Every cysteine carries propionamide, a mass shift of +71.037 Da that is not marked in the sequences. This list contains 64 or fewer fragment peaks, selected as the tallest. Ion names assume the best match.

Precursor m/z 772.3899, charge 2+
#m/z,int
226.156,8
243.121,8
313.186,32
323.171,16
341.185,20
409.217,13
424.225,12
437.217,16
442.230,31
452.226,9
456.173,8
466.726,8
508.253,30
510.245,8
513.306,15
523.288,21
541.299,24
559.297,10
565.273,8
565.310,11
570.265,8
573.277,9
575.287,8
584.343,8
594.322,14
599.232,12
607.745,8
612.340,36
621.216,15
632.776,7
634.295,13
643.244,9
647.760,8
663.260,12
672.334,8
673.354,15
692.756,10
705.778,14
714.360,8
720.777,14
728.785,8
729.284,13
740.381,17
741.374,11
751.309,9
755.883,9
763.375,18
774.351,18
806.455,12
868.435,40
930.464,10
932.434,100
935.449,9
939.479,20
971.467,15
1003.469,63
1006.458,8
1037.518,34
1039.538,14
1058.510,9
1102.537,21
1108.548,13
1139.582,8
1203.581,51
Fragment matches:
313.186: a4+
323.171: b4-H2O+
341.185: b4+
424.225: b5-H2O+
442.230: b5+
466.726: y7++
513.306: a6+
523.288: b6-H2O+
541.299: b6+
559.297: y4+
584.343: a7+
594.322: b7-H2O+
612.340: b7+
740.381: precursor-CH4SO++
763.375: precursor-H2O++
868.435: y7-CH4SO+
932.434: y7+
939.479: y8-CH4SO+
1003.469: y8+
1102.537: y9+
1139.582: y10-CH4SO+
1203.581: y10+
Possible sequences:
#1 SPGVTVAPEM[Oxidation]CPIR - moderate
#2 SPGVTVAP[Oxidation]EMCPIR - very low
#3 SPGVTVAPEMCP[Oxidation]IR - very low
Protein: Fibrillin-1 (FBN1, P35555)
Species: Homo sapiens

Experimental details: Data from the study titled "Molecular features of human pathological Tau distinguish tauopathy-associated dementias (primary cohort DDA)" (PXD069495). The sample analysed here came from Homo sapiens. Recorded for this sample: material: cerebral cortex; clinical group: Alzheimer disease; extract: sarkosyl-insoluble fraction. Digest: trypsin. Instrument of acquisition: timsTOF Pro.